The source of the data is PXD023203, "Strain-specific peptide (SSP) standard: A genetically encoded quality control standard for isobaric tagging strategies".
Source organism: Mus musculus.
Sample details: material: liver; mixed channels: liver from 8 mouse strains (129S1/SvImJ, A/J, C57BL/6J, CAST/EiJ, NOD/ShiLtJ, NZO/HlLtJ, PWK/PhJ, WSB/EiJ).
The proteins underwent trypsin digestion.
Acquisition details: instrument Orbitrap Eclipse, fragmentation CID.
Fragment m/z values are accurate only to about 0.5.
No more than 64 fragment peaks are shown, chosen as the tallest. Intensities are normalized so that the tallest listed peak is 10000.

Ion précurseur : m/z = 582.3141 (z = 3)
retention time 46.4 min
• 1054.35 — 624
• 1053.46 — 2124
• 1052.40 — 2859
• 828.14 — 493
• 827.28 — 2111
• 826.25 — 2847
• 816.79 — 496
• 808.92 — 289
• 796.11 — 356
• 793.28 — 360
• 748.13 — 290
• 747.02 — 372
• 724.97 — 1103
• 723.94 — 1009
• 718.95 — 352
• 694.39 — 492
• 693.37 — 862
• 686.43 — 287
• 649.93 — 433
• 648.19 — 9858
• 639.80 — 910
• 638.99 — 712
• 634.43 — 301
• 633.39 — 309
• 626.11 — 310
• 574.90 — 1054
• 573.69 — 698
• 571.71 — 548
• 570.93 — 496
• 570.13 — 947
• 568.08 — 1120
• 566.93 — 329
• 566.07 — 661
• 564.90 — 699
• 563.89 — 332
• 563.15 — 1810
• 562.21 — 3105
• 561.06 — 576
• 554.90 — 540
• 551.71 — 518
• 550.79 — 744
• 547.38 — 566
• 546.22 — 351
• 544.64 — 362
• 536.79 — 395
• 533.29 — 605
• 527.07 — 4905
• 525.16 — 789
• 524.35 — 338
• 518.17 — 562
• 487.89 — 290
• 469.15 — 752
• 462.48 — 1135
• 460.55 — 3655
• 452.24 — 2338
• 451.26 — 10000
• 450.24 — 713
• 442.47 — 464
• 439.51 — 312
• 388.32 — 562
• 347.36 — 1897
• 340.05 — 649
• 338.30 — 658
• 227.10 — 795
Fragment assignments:
451.26  y1
693.37  y3
347.36  y3^2
460.55  y5^2
574.90  y7^2
639.80  y8^2
826.25  b4
462.48  b5^2
1052.40  b6
527.07  b6^2
648.19  b8^2
562.21  y2-18
452.24  y1+i
694.39  y3+i
1053.46  b6+i
Interpretation: (+304.21)-YENDPELEK(+304.21) [98%]
Modifications: a TMTpro tag on the N-terminus and a TMTpro tag on K9
Formula: C65[13C]14H123N13[15N]4O26
Calculated mass: 1743.9176 Da
Mass error: +1.6 ppm
Intensity explained: 62%
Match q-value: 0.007
Protein's organism: Mus musculus
Residues the ladder does not order: N3-D4, L7-E8